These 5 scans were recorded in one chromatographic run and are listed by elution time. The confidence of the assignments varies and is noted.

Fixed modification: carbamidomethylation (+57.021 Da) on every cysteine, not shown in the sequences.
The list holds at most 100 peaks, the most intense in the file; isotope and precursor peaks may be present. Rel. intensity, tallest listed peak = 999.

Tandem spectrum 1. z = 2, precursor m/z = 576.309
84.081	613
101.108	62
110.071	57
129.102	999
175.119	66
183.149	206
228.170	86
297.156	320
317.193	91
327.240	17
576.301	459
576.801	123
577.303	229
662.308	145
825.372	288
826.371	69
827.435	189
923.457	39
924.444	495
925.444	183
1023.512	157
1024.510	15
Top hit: KVVYTEN(deam)AAR - probable, 95%
Explained peaks: 84.081 -> immonium K-NH3 | 101.108 -> a1 | 175.119 -> y1 | 228.170 -> b2 | 317.193 -> y3 | 327.240 -> b3 | 662.308 -> y6 | 825.372 -> y7 | 826.371 -> y7 13C | 924.444 -> y8 | 925.444 -> y8 13C | 1023.512 -> y9 | 1024.510 -> y9 13C

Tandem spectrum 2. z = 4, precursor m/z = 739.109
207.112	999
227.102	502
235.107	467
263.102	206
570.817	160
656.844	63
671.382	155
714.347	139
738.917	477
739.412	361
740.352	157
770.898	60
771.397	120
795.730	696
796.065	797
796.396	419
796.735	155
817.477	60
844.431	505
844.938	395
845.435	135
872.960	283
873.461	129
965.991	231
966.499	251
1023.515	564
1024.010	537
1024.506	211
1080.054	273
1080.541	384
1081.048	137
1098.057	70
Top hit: SFFDAPEIDGSVFIDGDHGFKPGDKVR as its M+1 isotope - probable, 90%
Explained peaks: 207.112 -> a2 | 227.102 -> internal PE | 235.107 -> b2 | 263.102 -> internal FD | 570.817 -> y10^2+ | 656.844 -> y12^2+ | 671.382 -> y6 | 714.347 -> y13^2+ | 770.898 -> y14^2+ | 771.397 -> y14^2+ 13C | 795.730 -> y22^3+ | 796.065 -> y22^3+ 13C | 796.396 -> y22^3+ 13C2 | 796.735 -> y22^3+ 13C3 | 844.431 -> y15^2+ | 844.938 -> y15^2+ 13C | 845.435 -> y15^2+ 13C2 | 965.991 -> y18^2+ | 966.499 -> y18^2+ 13C | 1023.515 -> y19^2+ | 1024.010 -> y19^2+ 13C | 1024.506 -> y19^2+ 13C2 | 1080.054 -> y20^2+

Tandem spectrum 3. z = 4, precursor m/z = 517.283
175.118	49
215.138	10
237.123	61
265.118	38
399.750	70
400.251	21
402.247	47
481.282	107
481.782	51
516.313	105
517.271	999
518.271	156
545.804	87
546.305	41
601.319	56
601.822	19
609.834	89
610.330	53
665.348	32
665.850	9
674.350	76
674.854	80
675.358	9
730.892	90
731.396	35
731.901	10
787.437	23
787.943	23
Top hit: GGITYLLEQEYGISLPRR as its M+1 isotope - probable, 90%
Explained peaks: 175.118 -> y1 | 215.138 -> internal IT | 237.123 -> internal TY-CO | 265.118 -> internal TY | 399.750 -> y7^2+ | 400.251 -> y7^2+ 13C | 481.282 -> y8^2+ | 481.782 -> y8^2+ 13C | 545.804 -> y9^2+ | 546.305 -> y9^2+ 13C | 601.319 -> y10-NH3^2+ | 601.822 -> y10-NH3^2+ 13C | 609.834 -> y10^2+ | 665.348 -> y11-H2O^2+ | 665.850 -> y11-H2O^2+ 13C | 674.350 -> y11^2+ | 674.854 -> y11^2+ 13C | 675.358 -> y11^2+ 13C2 | 730.892 -> y12^2+ | 731.396 -> y12^2+ 13C | 731.901 -> y12^2+ 13C2 | 787.437 -> y13^2+ | 787.943 -> y13^2+ 13C

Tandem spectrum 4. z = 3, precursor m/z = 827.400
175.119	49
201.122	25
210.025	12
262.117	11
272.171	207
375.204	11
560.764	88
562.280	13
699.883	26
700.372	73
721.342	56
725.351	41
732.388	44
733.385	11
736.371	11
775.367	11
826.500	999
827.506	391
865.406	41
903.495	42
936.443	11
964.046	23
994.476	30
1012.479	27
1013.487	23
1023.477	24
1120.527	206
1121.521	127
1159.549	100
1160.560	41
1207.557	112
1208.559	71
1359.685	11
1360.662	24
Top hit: REPNLDWTFLSPSAEFVEGER as its M+1 isotope - confident, 99%
Explained peaks: 175.119 -> y1 | 201.122 -> internal LS | 560.764 -> y10^2+ | 725.351 -> b6 | 736.371 -> y6 | 865.406 -> y7 | 936.443 -> y8 | 994.476 -> b8-H2O | 1012.479 -> b8 | 1013.487 -> b8 13C | 1023.477 -> y9 | 1120.527 -> y10 | 1121.521 -> y10 13C | 1159.549 -> b9 | 1160.560 -> b9 13C | 1207.557 -> y11 | 1208.559 -> y11 13C | 1359.685 -> b11

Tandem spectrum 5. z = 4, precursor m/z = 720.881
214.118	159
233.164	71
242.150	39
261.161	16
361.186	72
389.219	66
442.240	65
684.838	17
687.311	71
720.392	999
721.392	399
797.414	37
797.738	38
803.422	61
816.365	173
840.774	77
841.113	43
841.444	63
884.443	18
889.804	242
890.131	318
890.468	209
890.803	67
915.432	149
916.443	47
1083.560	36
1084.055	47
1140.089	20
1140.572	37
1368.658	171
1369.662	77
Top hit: NVFLQLNADKIAGKPENIVENMIN(-nh3)GR - unlikely, 35%
Explained peaks: 214.118 -> b2 | 233.164 -> internal FL-CO | 242.150 -> internal LQ | 261.161 -> internal FL | 361.186 -> b3 | 389.219 -> internal FLQ | 442.240 -> y4 | 684.838 -> y12^2+ | 816.365 -> y7 | 840.774 -> y23^3+ | 841.113 -> y23^3+ 13C | 841.444 -> y23^3+ 13C2 | 889.804 -> y24^3+ | 890.131 -> y24^3+ 13C | 890.468 -> y24^3+ 13C2 | 890.803 -> y24^3+ 13C3 | 915.432 -> y8 | 916.443 -> y8 13C | 1083.560 -> y20^2+ | 1084.055 -> y20^2+ 13C | 1140.089 -> y21^2+ | 1368.658 -> y12 | 1369.662 -> y12 13C

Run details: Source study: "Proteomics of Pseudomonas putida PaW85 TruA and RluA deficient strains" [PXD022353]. The sample was obtained from Pseudomonas putida KT2440. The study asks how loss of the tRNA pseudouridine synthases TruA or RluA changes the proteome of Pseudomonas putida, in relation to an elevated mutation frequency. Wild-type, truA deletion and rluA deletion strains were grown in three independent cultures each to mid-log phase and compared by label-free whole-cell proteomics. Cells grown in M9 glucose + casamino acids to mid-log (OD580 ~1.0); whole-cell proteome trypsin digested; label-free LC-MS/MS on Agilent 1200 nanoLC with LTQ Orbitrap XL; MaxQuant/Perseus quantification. Conditions of this sample: strain: PaW85 (KT2440 isogenic); material: whole cells; genotype: truA deletion; medium: M9 glucose + casamino acids; time: mid-log phase. Proteins were cut into peptides with trypsin. Instrument | LTQ Orbitrap XL.